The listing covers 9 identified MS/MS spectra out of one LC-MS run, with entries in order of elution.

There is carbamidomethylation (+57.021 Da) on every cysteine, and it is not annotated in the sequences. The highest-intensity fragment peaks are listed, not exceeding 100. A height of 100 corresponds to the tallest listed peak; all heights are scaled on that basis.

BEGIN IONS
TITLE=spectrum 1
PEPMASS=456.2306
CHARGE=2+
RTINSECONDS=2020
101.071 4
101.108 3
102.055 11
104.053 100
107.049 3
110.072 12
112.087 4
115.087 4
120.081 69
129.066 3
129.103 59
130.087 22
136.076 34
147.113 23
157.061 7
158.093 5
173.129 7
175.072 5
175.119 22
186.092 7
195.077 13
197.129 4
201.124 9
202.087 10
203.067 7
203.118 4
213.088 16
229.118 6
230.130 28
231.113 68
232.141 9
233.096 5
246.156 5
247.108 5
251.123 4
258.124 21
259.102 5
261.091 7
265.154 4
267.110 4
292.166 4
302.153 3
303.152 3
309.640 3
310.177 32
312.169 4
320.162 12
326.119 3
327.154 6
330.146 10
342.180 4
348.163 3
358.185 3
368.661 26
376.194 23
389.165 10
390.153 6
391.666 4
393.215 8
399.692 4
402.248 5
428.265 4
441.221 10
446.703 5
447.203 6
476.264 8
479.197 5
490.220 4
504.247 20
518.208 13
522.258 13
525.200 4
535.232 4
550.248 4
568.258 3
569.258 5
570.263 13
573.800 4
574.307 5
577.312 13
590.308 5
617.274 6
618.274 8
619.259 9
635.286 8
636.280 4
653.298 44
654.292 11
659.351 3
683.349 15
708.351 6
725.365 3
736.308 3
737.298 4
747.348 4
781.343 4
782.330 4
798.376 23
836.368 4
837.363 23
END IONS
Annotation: y1 +R (175.119), y3 +HE (441.221), y4 +E (570.263), y5 +L (683.349), y5^2 (342.180), y6 +D (798.376), y6^2 (399.692), b2 +ID (229.118), y1-NH3 (158.093), y6-NH3 (781.343), a2 (201.124), imm E (102.055), imm H (110.072), imm R-NH3 (112.087)
Proposed peptide: IDLEHER (confidence 0.90)
Mods: none | Molecular formula: C38H62N12O14 | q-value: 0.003 | Order not shown by the fragments: H5-E6

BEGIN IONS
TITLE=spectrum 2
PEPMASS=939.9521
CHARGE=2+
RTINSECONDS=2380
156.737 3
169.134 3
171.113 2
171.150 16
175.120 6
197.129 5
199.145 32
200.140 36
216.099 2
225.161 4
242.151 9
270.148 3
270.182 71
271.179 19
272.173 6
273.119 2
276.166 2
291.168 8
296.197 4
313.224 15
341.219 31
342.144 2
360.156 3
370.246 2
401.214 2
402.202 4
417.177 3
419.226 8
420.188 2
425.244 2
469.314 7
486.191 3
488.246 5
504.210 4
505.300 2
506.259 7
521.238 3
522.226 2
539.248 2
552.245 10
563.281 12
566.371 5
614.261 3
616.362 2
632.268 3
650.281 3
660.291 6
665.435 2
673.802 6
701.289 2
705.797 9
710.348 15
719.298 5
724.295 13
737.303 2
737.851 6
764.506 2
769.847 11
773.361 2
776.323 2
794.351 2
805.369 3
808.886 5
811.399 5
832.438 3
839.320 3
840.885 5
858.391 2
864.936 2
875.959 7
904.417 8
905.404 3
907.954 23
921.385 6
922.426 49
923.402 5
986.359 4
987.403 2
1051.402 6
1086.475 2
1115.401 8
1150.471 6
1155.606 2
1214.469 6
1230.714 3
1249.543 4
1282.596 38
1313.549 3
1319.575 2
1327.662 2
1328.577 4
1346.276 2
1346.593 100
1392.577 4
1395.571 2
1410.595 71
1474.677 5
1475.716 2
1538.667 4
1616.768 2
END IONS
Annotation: y1 +R (175.120), y2 +T (276.166), y4 +EM(ox) (552.245), y6 +GD (724.295), y7 +D (839.320), y8 +M(ox) (986.359), y9 +E (1115.401), y10 +V (1214.469), y11 +V (1313.549), y12 +P (1410.595), y12^2 (705.797), y13^2 +K (769.847), y14^2 +A (805.369), y15^2 +A (840.885), b2 +VV (199.145), b3 +A (270.182), b4 +A (341.219), b5 +K (469.314), b6 +P (566.371), b7 +V (665.435), b8 +V (764.506), b11 +EM(ox)D (1155.606), b13 +GD (1327.662), y4-CH4SO (488.246), y9-CH4SO (1051.402), y10-CH4SO (1150.471), y11-CH4SO (1249.543), y12-CH4SO (1346.593), y12-H2O (1392.577), y12-CH4SO^2 (673.802), y13-CH4SO^2 (737.851), y14-CH4SO^2 (773.361), y15-CH4SO (1616.768), y15-CH4SO^2 (808.886), a2 (171.150), a4 (313.224), precursor-CH4SO^2 (907.954), VAA internal (242.151), AAK internal (271.179), PVV internal (296.197), VAAK internal (370.246), PVVE internal (425.244)
Proposed peptide: VVAAKPVVEM(ox)DGDEM(ox)TR (confidence 0.99)
Mods: oxidation on M10 and oxidation on M15 | Molecular formula: C77H131N21O29S2 | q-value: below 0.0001 | Order not shown by the fragments: G12-D13, E14-M15

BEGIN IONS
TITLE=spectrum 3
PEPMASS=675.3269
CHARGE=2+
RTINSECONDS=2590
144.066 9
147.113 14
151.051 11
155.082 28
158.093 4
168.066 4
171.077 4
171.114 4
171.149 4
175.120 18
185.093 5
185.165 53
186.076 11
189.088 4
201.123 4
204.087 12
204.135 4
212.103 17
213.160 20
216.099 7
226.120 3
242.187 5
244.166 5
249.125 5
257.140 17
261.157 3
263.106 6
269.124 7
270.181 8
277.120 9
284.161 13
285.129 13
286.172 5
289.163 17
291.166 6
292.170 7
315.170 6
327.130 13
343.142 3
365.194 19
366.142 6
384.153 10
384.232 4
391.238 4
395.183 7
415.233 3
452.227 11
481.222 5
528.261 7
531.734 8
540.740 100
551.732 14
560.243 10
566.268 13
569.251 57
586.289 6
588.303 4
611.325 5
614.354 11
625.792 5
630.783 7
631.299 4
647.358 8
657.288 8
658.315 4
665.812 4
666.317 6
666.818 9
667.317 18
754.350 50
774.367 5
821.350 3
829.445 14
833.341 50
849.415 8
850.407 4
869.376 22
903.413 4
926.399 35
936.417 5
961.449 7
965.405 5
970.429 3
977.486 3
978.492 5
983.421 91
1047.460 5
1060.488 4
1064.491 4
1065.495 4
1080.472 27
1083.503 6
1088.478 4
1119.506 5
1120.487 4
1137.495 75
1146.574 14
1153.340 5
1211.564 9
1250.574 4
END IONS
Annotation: y1 +R (175.120), y3 +GG (289.163), y4 +Y (452.227), y5 +N (566.268), y6 +T (667.317), y7 +S (754.350), y8 +D (869.376), y9 +G (926.399), y10 +G (983.421), y11 +P (1080.472), y11^2 (540.740), y12 +G (1137.495), y12^2 (569.251), y13 +L (1250.574), y13^2 (625.792), b2 +VL (213.160), b3 +G (270.181), y1-NH3 (158.093), y10-H2O (965.405), y11-H2O^2 (531.734), y12-H2O^2 (560.243), a2 (185.165), a3 (242.187), precursor-H2O^2 (666.317), precursor-NH3^2 (666.818), GP internal (155.082), ST-H2O internal (171.077), LG internal (171.114), ST internal (189.088), GPG internal (212.103), TN internal (216.099), GPGG internal (269.124), PGGD internal (327.130)
Proposed peptide: VLGPGGDSTNYGGR (confidence 0.99)
Mods: none | Molecular formula: C56H88N18O21 | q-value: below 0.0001 | Order not shown by the fragments: none

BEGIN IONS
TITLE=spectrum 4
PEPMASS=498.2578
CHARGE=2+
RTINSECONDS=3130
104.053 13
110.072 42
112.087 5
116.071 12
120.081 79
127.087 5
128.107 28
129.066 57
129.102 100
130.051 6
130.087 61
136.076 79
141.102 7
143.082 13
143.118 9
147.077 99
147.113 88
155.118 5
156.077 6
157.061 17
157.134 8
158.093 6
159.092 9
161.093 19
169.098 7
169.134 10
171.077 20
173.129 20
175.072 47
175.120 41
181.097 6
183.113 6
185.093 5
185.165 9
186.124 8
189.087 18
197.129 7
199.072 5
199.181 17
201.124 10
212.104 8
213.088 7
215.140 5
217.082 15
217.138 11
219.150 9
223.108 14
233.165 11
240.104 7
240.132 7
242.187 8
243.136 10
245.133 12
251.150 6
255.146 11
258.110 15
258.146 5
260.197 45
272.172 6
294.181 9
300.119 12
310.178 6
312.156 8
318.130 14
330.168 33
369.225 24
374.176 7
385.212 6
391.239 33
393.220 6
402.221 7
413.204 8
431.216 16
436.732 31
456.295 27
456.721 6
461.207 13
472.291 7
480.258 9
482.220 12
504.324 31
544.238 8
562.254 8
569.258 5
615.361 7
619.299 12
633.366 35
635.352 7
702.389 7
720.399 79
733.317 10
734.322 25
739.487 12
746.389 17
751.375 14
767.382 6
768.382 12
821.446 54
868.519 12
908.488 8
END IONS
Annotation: y1 +K (147.113), y2 +L (260.197), y3 +M (391.239), y4 +L (504.324), y5 +E (633.366), y6 +S (720.399), y7 +T (821.446), b2 +SS (175.072), y1-H2O (129.102), y1-NH3 (130.087), y2-H2O (242.187), y5-H2O (615.361), y6-H2O (702.389), y7-H2O^2 (402.221), b2-H2O (157.061), b3-H2O (258.110), a2 (147.077), TSE-H2O internal (300.119), SEL-H2O internal (312.156), TSE internal (318.130), SEL internal (330.168), ELM internal (374.176), TSEL internal (431.216), SELM internal (461.207), imm M (104.053)
Proposed peptide: SSTSELMLK (confidence 0.99)
Mods: none | Molecular formula: C41H74N10O16S | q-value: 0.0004 | Order not shown by the fragments: none

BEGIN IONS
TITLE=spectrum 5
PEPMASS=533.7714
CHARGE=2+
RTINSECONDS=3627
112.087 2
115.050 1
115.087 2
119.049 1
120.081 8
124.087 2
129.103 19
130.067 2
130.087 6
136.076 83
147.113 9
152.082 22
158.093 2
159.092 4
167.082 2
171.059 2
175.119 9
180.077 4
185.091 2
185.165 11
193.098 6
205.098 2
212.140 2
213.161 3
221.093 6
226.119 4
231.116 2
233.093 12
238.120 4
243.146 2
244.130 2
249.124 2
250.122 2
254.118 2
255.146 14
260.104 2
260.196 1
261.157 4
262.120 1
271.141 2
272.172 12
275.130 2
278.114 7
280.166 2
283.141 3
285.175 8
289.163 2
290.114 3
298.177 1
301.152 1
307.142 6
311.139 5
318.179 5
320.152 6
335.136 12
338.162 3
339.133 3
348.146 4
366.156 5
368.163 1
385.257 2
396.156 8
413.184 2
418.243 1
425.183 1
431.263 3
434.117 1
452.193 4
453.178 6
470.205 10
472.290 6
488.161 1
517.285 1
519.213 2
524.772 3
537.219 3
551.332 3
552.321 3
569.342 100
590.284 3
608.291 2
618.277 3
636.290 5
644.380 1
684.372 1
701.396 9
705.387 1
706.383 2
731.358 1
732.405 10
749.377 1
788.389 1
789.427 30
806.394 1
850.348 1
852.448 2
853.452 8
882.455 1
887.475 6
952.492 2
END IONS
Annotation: y1 +R (175.119), y2 +P (272.172), y3 +I (385.257), y4 +S (472.290), y5 +P (569.342), y5^2 (285.175), y6 +Y (732.405), y7 +G (789.427), y8 +Y (952.492), b2 +GG (115.050), b3 +Y (278.114), b4 +G (335.136), y1-NH3 (158.093), y2-NH3 (255.146), y5-H2O (551.332), y5-NH3 (552.321), b3-H2O (260.104), a3 (250.122), a4 (307.142), PS-H2O internal (167.082), PS internal (185.091), GY-CO internal (193.098), GY internal (221.093), PSI-H2O internal (280.166), PSI internal (298.177), imm R-NH3 (112.087), imm Y (136.076)
Proposed peptide: GGYGYPSIPR (confidence 0.99)
Mods: none | Molecular formula: C49H71N13O14 | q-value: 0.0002 | Order not shown by the fragments: none

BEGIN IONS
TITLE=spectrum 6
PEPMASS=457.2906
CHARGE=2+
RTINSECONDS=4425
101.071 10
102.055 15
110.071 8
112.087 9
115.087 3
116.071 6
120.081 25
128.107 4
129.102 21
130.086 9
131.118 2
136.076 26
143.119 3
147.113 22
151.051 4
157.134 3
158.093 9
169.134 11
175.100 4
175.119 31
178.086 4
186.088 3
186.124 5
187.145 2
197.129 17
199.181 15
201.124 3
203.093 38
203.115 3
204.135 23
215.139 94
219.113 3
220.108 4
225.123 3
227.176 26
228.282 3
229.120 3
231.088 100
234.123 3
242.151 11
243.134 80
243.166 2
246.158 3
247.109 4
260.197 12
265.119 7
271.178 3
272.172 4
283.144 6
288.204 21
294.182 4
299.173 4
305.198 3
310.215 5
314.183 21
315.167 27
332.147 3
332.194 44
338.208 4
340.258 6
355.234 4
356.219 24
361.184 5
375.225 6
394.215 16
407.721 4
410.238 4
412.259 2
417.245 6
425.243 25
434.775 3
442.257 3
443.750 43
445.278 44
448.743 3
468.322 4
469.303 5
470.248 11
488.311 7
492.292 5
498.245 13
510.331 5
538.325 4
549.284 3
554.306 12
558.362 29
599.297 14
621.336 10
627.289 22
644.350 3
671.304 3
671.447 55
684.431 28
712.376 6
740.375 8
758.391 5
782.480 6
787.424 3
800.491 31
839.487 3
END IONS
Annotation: y1 +K (147.113), y2 +G (204.135), y3 +Q (332.194), y4 +I (445.278), y5 +L (558.362), y6 +L (671.447), y7 +E (800.491), b2 +IE (243.134), b3 +L (356.219), b4 +L (469.303), y1-H2O (129.102), y1-NH3 (130.086), y2-H2O (186.124), y3-H2O (314.183), y3-NH3 (315.167), y7-H2O (782.480), b2-H2O (225.123), b3-H2O (338.208), a2 (215.139), IQG internal (299.173), LLI internal (340.258), LIQ internal (355.234), LIQG internal (412.259), LLIQ internal (468.322), imm Q (101.071), imm E (102.055)
Proposed peptide: IELLIQGK (confidence 0.99)
Mods: none | Molecular formula: C42H76N10O12 | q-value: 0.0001 | Order not shown by the fragments: none

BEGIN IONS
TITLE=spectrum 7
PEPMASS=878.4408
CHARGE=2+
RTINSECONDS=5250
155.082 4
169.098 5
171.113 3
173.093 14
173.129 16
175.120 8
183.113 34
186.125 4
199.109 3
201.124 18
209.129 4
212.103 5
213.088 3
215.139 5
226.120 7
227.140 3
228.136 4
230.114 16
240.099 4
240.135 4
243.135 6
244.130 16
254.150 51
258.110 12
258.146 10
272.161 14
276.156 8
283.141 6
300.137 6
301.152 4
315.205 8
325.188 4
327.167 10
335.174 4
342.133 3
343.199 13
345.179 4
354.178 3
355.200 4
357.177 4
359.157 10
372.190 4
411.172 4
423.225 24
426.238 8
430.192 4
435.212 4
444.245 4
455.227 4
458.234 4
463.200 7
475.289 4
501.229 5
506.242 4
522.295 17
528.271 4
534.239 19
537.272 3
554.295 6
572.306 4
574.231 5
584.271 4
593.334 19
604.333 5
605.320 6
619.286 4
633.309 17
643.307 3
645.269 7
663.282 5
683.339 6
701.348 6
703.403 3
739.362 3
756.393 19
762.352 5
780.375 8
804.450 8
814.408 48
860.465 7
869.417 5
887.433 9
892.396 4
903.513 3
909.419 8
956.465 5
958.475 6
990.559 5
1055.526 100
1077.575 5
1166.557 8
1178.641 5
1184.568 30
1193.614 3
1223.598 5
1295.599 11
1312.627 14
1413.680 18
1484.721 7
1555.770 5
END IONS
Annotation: y2 +EK (276.156), y3 +F (423.225), y4 +V (522.295), y5 +A (593.334), y6 +Y (756.393), y7 +M (887.433), y8 +A (958.475), y9 +P (1055.526), y9^2 (528.271), y10 +E (1184.568), y11 +Q (1312.627), y12 +T (1413.680), y13 +A (1484.721), b2 +VT (201.124), b3 +A (272.161), b4 +A (343.199), b5 +T (444.245), b6 +Q (572.306), b7 +E (701.348), y2-H2O (258.146), y6-NH3 (739.362), y10-H2O (1166.557), y10-NH3^2 (584.271), y11-NH3 (1295.599), b2-H2O (183.113), b3-H2O (254.150), b4-H2O (325.188), b5-H2O (426.238), b6-H2O (554.295), b7-H2O (683.339), a2 (173.129), a4 (315.205), TA-H2O internal (155.082), PA internal (169.098), AV internal (171.113), TA internal (173.093), TQ-H2O internal (212.103), TAA-H2O internal (226.120), TQ internal (230.114), QE-H2O internal (240.099), TAA internal (244.130), QE internal (258.110), ATQ-H2O internal (283.141), PAM internal (300.137), ATQ internal (301.152), TAAT internal (345.179), TQE internal (359.157), AATQ internal (372.190), ATQE internal (430.192), PAMY internal (463.200), PAMYA internal (534.239), PAMYAV internal (633.309)
Proposed peptide: VTAATQEPAMYAVFEK (confidence 0.90)
Mods: none | Molecular formula: C79H122N18O25S | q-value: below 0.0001 | Order not shown by the fragments: V1-T2, E15-K16

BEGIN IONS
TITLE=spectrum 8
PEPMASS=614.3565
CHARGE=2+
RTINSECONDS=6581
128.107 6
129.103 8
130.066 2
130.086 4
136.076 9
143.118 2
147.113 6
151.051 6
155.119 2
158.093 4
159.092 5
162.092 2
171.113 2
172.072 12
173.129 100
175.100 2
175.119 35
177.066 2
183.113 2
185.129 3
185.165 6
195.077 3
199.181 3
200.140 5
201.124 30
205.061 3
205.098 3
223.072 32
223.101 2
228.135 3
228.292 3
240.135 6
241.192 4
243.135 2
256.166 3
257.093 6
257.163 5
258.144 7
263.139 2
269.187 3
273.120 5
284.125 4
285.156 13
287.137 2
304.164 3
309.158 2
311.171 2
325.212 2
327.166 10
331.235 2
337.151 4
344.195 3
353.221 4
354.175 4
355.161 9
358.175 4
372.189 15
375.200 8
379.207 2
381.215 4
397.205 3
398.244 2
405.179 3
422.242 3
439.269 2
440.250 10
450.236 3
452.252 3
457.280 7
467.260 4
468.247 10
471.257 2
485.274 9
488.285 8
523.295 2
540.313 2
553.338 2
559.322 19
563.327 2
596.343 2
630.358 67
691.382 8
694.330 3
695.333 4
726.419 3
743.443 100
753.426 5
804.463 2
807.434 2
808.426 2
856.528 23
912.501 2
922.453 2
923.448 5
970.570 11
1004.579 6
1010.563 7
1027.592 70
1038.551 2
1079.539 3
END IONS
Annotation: y1 +R (175.119), y2 +E (304.164), y3 +A (375.200), y4 +L (488.285), y5 +A (559.322), y6 +A (630.358), y7 +I (743.443), y8 +I (856.528), y9 +N (970.570), y10 +G (1027.592), b2 +SI (201.124), b3 +G (258.144), b4 +N (372.189), b5 +I (485.274), y1-NH3 (158.093), y2-NH3 (287.137), y3-NH3 (358.175), y4-NH3 (471.257), y7-NH3 (726.419), y10-NH3 (1010.563), b2-H2O (183.113), b3-H2O (240.135), b4-H2O (354.175), b4-NH3 (355.161), b5-H2O (467.260), b5-NH3 (468.247), a2 (173.129), a4 (344.195), a5 (457.280), IG-CO internal (143.118), IG internal (171.113), GN internal (172.072), IA internal (185.129), NI-CO internal (200.140), NI internal (228.135), IAA internal (256.166), IGN internal (285.156), IGNI internal (398.244)
Proposed peptide: SIGNIIAALAER (confidence 0.99)
Mods: none | Molecular formula: C53H94N16O17 | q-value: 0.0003 | Order not shown by the fragments: S1-I2

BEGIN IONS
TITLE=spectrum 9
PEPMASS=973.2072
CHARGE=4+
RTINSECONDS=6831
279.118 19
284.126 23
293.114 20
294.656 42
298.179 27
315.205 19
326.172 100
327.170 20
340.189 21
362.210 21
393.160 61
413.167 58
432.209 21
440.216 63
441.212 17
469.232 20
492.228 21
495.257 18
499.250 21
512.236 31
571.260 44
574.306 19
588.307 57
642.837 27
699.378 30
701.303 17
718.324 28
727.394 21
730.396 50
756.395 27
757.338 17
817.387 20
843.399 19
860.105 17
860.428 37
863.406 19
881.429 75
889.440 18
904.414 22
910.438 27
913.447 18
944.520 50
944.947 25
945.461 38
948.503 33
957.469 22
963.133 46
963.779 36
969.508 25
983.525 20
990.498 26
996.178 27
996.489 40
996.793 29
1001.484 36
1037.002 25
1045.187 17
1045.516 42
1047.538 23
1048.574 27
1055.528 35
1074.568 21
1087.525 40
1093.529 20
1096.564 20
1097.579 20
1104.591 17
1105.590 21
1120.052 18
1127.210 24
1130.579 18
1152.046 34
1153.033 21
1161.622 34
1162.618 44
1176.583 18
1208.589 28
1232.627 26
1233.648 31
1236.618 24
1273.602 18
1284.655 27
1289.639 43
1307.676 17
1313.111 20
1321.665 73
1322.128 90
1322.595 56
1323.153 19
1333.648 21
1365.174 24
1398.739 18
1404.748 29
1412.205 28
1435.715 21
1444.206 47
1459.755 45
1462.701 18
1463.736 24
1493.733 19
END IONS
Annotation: y3 +PCR (432.209), y4 +R (588.307), y4^2 (294.656), y13^2 (863.406), y14^2 +Y (944.947), y15^2 +L (1001.484), y16^2 +A (1037.002), y17^2 +T (1087.525), y18^2 +E (1152.046), y19^2 +L (1208.589), y21^3 +PE (881.429), y22^3 +S (910.438), y24^2 +GT (1444.206), y24^3 (963.133), y25^2 +V (1493.733), y26^3 +F (1045.187), b3 +DAP (284.126), b4 +E (413.167), b5 +V (512.236), y10-H2O (1333.648), y17-CH4SO^2 (1055.528), y18-CH4SO^2 (1120.052), y19-CH4SO^2 (1176.583), y21-NH3^2 (1313.111), PEV internal (326.172), PEL internal (340.189), NMF internal (393.160), PEVN internal (440.216), PELE internal (469.232), VNMF internal (492.228), PEVNM internal (571.260), PEVNMF internal (718.324), y26^3 isotope (1045.516)
Proposed peptide: DAPEVNMFVGTSPELETALYTLCFM(ox)TRPDRPCR (confidence 0.99)
Mods: oxidation on M25 | Molecular formula: C167H261N45O54S4 | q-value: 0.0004 | Order not shown by the fragments: D1-P3, N6-M7, G10-T11, P13-E14, T21-D29, P31-R33

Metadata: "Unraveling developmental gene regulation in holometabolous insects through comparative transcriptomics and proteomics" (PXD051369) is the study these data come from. This one is from Bombyx mori. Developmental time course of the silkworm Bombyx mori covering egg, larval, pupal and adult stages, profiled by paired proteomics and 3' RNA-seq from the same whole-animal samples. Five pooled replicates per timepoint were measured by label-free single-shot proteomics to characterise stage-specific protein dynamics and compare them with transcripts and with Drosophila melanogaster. Digestion enzyme: trypsin. MS instrument: Orbitrap Exploris 480 | fragmentation: HCD.